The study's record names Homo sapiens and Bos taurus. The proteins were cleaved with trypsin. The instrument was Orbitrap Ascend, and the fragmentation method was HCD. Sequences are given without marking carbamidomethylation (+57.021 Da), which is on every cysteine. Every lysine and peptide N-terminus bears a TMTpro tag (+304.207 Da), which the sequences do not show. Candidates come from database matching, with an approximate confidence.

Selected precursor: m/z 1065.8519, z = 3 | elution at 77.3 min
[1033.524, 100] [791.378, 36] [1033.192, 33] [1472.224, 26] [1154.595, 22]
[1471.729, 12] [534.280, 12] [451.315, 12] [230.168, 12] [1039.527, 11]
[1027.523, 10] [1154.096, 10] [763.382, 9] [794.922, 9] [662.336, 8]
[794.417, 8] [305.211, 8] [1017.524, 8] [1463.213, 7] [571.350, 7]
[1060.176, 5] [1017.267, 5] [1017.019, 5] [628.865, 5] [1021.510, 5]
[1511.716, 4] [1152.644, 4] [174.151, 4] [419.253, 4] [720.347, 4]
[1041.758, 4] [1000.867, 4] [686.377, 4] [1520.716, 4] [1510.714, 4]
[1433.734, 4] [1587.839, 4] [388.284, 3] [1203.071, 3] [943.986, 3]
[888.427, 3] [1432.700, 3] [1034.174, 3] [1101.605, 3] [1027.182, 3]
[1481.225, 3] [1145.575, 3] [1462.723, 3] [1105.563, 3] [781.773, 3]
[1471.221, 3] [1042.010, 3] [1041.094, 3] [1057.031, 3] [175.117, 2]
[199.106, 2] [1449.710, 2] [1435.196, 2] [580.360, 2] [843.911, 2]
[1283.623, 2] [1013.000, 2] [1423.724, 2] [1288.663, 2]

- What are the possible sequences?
  NDQEPPPEALDFS[Phospho]DDEKEK (prob. 99%)

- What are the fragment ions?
  305.21  cleaved tag
419.25  b1
451.32  y1
534.28  b2
571.35  y4++
580.36  y2
628.87  y5++
662.34  b3
686.38  y6++
763.38  a4
791.38  b4
794.42  y8-H3PO4++
794.92  y8-H3PO4++ isotope
888.43  b5
943.99  y11-H3PO4++
1033.19  precursor-H3PO4+++
1033.52  precursor-H3PO4+++ isotope
1057.03  y13-H3PO4++
1060.18  precursor-NH3+++
1105.56  y14-H3PO4++
1154.10  y15-H3PO4++
1154.60  y15-H3PO4++ isotope
1203.07  y15++
1510.71  b11
1511.72  b11 isotope
1587.84  y8-H3PO4

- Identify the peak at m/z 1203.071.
  That's y15++ at m/z 1203.071, in other words the last 15 residues (PPPEALDFSDDEKEK), charge 2+.

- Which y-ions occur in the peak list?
  y1, y2, y4, y5, y6 and y15.